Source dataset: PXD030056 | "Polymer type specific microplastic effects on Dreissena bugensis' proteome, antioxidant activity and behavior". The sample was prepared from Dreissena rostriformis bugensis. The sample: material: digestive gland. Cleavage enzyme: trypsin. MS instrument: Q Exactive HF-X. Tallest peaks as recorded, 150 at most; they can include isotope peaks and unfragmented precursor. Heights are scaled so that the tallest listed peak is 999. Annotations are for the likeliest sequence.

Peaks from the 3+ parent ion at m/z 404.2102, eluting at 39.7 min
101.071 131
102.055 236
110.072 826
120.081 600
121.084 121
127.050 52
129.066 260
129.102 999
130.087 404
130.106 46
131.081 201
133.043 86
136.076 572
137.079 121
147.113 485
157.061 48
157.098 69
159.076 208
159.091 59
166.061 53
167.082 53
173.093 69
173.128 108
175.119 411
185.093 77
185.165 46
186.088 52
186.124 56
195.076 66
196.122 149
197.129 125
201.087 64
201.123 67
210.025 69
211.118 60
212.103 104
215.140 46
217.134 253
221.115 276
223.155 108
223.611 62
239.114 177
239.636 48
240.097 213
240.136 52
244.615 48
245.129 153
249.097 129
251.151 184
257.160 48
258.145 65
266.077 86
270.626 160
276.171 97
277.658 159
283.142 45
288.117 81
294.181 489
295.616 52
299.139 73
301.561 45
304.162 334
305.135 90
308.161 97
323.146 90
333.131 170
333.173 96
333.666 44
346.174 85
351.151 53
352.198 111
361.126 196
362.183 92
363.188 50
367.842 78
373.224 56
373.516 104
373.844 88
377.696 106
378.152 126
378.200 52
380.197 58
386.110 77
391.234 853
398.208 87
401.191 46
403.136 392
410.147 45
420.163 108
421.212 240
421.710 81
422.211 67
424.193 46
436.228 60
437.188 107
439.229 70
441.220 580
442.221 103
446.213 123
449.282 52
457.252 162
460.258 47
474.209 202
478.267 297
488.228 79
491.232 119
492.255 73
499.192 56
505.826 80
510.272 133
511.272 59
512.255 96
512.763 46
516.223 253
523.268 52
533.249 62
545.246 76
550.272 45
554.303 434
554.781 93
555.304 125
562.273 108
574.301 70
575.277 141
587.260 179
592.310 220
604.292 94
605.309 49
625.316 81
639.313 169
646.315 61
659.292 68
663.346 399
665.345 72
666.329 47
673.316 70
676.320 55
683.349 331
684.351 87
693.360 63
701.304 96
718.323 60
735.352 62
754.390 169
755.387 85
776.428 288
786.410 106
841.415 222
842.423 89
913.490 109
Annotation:
175.119: y1 +R
304.162: y2 +E
441.220: y3 +H
221.115: y3 2+
554.303: y4 +L
277.658: y4 2+
683.349: y5 +E
754.390: y6 +A
377.696: y6 2+
841.415: y7 +S
421.212: y7 2+
424.193: y3-NH3
665.345: y5-H2O
666.329: y5-NH3
333.173: y5-H2O 2+
333.666: y5-NH3 2+
239.114: b2-H2O
240.097: b2-NH3
352.198: b3-H2O
439.229: b4-H2O
510.272: b5-H2O
639.313: b6-H2O
101.071: a1
398.208: precursor-H2O 3+
288.117: int(SAE)
102.055: E immonium
110.072: H immonium
378.200: y6 2+ iso1
421.710: y7 2+ iso1
422.211: y7 2+ iso2
442.221: y3 iso1
511.272: b5-H2O iso1
555.304: y4 iso1
684.351: y5 iso1
755.387: y6 iso1
842.423: y7 iso1
Putative peptide: QQISAELHER 99%
Precursor mass error: -1.2 ppm
Share of listed intensity explained: 30%
Residues the ladder does not order: Q1-I3
Looks chimeric with: NGQHIANSPFK, 3+, precursor 404.87. Ions: y1 147.113, y2 294.181, y3 391.234, b4 437.188, y4 478.267, b5 550.272, y5 592.310, y6 663.346, b7 735.352, y7 776.428, y8 913.490